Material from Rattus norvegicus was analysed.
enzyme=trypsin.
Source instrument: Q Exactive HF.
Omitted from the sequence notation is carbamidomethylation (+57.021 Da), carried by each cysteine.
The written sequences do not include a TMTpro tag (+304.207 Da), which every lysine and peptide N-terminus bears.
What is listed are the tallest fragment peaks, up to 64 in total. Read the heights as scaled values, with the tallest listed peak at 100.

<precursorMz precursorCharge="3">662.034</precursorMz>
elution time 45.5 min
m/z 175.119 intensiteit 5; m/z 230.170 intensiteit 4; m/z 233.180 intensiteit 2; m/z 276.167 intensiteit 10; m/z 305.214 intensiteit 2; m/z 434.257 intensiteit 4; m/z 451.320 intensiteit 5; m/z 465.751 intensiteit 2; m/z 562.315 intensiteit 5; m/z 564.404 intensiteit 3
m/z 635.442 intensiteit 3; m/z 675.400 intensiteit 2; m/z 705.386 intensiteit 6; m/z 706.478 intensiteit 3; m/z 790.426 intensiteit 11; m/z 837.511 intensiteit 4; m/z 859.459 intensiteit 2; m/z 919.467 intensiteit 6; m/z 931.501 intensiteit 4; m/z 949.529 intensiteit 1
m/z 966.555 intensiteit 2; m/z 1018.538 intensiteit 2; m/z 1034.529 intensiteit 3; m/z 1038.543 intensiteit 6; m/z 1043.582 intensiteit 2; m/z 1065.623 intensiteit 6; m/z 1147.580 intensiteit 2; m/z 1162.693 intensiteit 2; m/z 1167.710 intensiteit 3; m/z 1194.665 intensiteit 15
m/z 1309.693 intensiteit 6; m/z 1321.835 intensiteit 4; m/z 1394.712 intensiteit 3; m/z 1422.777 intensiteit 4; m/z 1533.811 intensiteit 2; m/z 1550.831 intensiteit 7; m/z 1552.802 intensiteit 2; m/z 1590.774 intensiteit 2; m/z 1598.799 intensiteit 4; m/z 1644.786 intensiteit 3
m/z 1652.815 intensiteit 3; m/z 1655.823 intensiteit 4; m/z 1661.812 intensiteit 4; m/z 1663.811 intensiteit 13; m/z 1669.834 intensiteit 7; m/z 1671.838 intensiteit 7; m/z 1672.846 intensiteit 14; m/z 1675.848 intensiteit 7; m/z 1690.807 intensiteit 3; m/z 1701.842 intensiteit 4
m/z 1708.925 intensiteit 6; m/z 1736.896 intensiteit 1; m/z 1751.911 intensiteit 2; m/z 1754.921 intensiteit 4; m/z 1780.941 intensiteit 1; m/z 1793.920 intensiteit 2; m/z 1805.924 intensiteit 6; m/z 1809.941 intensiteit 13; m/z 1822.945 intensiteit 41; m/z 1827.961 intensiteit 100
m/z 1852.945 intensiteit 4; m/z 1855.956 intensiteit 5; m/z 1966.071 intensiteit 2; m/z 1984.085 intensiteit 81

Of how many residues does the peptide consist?
The peptide has 11 residues.

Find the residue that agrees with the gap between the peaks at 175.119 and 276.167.
The match is threonine (T): gap 101.048, residue mass 101.048.

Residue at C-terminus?
R, arginine.

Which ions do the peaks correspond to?
175.12  y1
276.17  y2
305.21  cleaved tag
434.26  b1
562.32  b2
675.40  b3
790.43  b4
837.51  y4
919.47  b5
949.53  y5-NH3
966.56  y5
1018.54  b6
1065.62  y6
1147.58  b7
1194.67  y7
1309.69  y8
1422.78  y9
1533.81  y10-NH3
1550.83  y10
1708.93  b9
1984.09  parent

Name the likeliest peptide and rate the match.
EQLDEVEKETR, probability 99%

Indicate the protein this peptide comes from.
Intersectin-1 (Itsn1, Q9WVE9), residues 583 to 593.

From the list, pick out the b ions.
b1, b2, b3, b4, b5, b6, b7 and b9.